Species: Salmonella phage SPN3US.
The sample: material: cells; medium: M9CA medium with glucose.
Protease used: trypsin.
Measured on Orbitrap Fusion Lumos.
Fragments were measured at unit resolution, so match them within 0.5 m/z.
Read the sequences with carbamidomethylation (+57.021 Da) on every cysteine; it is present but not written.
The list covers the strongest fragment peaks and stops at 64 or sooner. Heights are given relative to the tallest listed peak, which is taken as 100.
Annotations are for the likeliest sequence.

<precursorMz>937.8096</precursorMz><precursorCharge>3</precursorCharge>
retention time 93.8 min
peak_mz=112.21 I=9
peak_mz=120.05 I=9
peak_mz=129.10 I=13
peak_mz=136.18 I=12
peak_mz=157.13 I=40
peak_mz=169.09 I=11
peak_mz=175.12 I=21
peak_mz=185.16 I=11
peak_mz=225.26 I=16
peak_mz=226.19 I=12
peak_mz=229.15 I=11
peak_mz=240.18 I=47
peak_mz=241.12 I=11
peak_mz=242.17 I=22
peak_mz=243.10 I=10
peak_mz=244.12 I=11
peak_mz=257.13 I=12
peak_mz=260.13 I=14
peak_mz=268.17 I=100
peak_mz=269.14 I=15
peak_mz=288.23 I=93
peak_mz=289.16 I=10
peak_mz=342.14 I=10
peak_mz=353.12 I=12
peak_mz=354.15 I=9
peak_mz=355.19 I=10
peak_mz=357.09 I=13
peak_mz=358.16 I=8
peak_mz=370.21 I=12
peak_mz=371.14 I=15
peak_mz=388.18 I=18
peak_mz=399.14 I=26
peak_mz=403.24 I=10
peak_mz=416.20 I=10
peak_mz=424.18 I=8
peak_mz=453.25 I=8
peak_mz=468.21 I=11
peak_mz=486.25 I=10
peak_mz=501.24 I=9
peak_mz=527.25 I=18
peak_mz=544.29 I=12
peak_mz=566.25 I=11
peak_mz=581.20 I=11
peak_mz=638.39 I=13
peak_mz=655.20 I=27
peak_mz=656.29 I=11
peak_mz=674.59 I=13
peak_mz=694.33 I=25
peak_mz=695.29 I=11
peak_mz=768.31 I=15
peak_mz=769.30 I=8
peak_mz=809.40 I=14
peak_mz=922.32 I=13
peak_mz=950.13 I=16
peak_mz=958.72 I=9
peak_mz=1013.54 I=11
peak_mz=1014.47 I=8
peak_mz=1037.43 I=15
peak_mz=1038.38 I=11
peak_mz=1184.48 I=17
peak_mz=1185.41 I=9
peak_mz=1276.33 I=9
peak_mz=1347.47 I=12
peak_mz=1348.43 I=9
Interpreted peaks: 175.12 [y1 +R], 288.23 [y2 +I], 403.24 [y3 +D], 566.25 [y4 +Y], 694.33 [y5 +K], 809.40 [y6 +D], 922.32 [y7 +L], 1037.43 [y8 +D], 1184.48 [y9 +F], 1347.47 [y10 +Y], 958.72 [y15(2+)], 268.17 [b2 +[+26.0157]-LQ], 399.14 [b3 +M], 527.25 [b4 +Q], 655.20 [b5 +Q], 768.31 [b6 +L], 157.13 [y1-18], 240.18 [a2], 371.14 [a3], 120.05 [immonium F], 136.18 [immonium Y], 656.29 [b5 isotope], 695.29 [y5 isotope], 769.30 [b6 isotope], 1038.38 [y8 isotope], 1185.41 [y9 isotope], 1348.43 [y10 isotope]
Leading candidate: [+26.0157]-LQMQQLQQNNIVYFDLDKYDIR
Reliability: 85%
Next best: something else [15%]
Modified residues: an acetaldehyde adduct on the N-terminus
Error: +0.3 ppm
Explained intensity: 58%
Precursor neutral mass: 2810.407 Da
Order not shown by the fragments: L1-Q2, Q8-V12